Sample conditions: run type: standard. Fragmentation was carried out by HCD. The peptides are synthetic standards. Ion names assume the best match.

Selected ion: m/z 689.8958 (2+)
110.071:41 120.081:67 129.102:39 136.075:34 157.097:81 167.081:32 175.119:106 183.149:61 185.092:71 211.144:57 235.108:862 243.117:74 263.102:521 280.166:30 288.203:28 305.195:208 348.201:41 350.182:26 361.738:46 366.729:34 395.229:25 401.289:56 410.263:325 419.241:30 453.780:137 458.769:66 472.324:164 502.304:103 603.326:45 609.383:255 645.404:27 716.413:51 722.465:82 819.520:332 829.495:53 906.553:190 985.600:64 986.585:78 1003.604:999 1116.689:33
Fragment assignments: 110.07 is immonium H, 120.08 is immonium F, 157.10 is internal PS-CO, 167.08 is internal PS-H2O, 175.12 is y1, 183.15 is internal LP-CO, 185.09 is internal PS, 211.14 is internal LP, 235.11 is a2, 263.10 is b2, 288.20 is y2, 348.20 is internal PLH, 361.74 is y6++, 395.23 is internal LPSP, 401.29 is y3, 410.26 is y7++, 419.24 is internal PLHA, 453.78 is y8++, 472.32 is y4, 502.30 is y9++, 603.33 is internal PSPLHA, 609.38 is y5, 645.40 is internal PLHALL, 722.47 is y6, 819.52 is y7, 906.55 is y8, 985.60 is y9-H2O, 986.59 is y9-NH3, 1003.60 is y9, 1116.69 is y10
Suggested sequence: DFLPSPLHALLR
ID confidence: almost certain
Also possible: n/a
Mods: none | Theoretical neutral mass: 1377.7769 Da | Precursor error: +0.1 ppm | Bond coverage: 10 of 11